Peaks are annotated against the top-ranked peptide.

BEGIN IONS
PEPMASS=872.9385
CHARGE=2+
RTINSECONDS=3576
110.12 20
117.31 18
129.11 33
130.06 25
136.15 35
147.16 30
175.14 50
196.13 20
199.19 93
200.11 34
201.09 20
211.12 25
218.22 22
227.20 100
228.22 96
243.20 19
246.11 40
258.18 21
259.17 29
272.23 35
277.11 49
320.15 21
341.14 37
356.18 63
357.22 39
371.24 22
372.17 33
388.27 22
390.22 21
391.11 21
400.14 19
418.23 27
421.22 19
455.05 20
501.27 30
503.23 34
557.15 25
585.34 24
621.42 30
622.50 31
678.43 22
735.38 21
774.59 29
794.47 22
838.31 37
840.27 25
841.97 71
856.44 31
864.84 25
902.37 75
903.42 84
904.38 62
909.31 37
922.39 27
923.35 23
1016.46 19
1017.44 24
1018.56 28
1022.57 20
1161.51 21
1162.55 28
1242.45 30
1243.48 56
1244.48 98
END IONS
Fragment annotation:
- 175.14: y1+
- 421.22: y3+
- 902.37: y8+
- 1016.46: y9+
- 227.20: b2+
- 356.18: b3+
- 503.23: b4+
- 922.39: b8-H2O+
- 199.19: a2+
Shortlist:
* LLEM[Oxidation]PENPANAQFVR [0.99]
Formula: C76H121N21O24S
Calculated mass: 1743.8614 Da
Matched intensity: 21%
Bonds covered: 7 of 14
Stretches of unproven order: P5-E6, P8-Q12, F13-V14

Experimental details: Sample source (organism): Salmonella phage SPN3US. Digested with trypsin. Mass spectrometer: Orbitrap Fusion Lumos. Fragments were measured at unit resolution, so match them within 0.5 m/z.